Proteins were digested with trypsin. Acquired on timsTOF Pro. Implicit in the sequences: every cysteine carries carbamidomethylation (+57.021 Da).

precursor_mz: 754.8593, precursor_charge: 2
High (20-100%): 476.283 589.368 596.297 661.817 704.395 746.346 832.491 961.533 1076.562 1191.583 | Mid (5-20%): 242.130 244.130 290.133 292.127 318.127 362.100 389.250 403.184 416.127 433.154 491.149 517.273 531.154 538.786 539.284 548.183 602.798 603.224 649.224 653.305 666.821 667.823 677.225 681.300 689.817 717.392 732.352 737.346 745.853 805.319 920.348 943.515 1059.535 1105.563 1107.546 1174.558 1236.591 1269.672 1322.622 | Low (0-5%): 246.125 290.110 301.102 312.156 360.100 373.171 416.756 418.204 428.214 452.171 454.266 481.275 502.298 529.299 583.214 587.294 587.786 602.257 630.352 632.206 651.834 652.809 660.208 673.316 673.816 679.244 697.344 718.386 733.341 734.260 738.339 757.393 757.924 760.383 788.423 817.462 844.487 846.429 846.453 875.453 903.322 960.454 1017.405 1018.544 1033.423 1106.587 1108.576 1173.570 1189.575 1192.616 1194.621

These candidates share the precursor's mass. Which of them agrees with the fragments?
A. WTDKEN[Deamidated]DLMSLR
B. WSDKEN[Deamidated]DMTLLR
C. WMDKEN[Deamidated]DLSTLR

C, sequence WMDKEN[Deamidated]DLSTLR. b and y ions matched to peaks: 2 for A, 2 for B and 15 for C.

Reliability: 0.99
Fragment assignments: 244.13 (int. DK); 290.13 (a2); 318.13 (b2); 373.17 (int. DKE); 389.25 (y3); 433.15 (b3); 476.28 (y4); 538.79 (y9^2); 539.28 (y9^2 M+1); 587.29 (y10-18^2); 587.79 (y10-17^2); 589.37 (y5); 596.30 (y10^2); 602.26 (b10-18^2); 652.81 (y11-18^2); 653.31 (y11-17^2); 661.82 (y11^2); 704.40 (y6); 745.85 (parent-18^2); 746.35 (parent-17^2); 805.32 (b6); 903.32 (b7-17); 920.35 (b7); 1033.42 (b8); 1059.54 (y9-17); 1076.56 (y9); 1173.57 (y10-18); 1174.56 (y10-17); 1191.58 (y10); 1322.62 (y11)